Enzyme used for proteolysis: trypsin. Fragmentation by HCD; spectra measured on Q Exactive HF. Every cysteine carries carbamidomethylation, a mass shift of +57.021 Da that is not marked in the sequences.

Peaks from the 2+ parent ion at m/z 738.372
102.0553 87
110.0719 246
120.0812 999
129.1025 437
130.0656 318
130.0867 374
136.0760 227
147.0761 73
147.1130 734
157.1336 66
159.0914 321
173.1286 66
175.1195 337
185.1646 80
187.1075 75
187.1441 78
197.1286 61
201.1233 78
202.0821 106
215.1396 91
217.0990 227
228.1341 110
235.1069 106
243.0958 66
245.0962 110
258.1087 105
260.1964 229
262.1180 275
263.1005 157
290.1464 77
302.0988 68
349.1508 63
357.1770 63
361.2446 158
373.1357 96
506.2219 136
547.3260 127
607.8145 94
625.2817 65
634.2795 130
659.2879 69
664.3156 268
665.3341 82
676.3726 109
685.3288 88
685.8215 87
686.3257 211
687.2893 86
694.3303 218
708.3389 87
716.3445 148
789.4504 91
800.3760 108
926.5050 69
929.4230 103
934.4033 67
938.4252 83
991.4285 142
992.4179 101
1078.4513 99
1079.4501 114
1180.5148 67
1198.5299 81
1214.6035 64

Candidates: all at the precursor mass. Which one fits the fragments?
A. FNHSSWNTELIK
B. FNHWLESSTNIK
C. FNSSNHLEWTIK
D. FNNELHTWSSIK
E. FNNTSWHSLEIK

FNSSNHLEWTIK, labeled C. The matched b and y ions number 5 for A, 5 for B, 14 for C, 5 for D and 5 for E.

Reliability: high
Fragment matches: 102.0553 = imm. E, 110.0719 = imm. H, 120.0812 = imm. F, 129.1025 = y1-H2O, 130.0867 = y1-NH3, 147.1130 = y1, 159.0914 = imm. W, 187.1441 = int(TI-CO), 197.1286 = int(TI-H2O), 202.0821 = int(NS), 215.1396 = int(TI), 245.0962 = b2-NH3, 260.1964 = y2, 262.1180 = b2, 349.1508 = b3, 361.2446 = y3, 547.3260 = y4, 607.8145 = y10++, 659.2879 = a6, 676.3726 = y5, 687.2893 = b6, 789.4504 = y6, 800.3760 = b7, 926.5050 = y7, 929.4230 = b8, 1198.5299 = b10-H2O, 1214.6035 = y10
Probably mixed in: FDEGAVVNNSTSGGGWQSEDR (3+, m/z 737.99): 175.1195 = y1, 263.1005 = b2, 290.1464 = y2, 506.2219 = y4, 634.2795 = y5, 934.4033 = y8, 991.4285 = y9, 1078.4513 = y10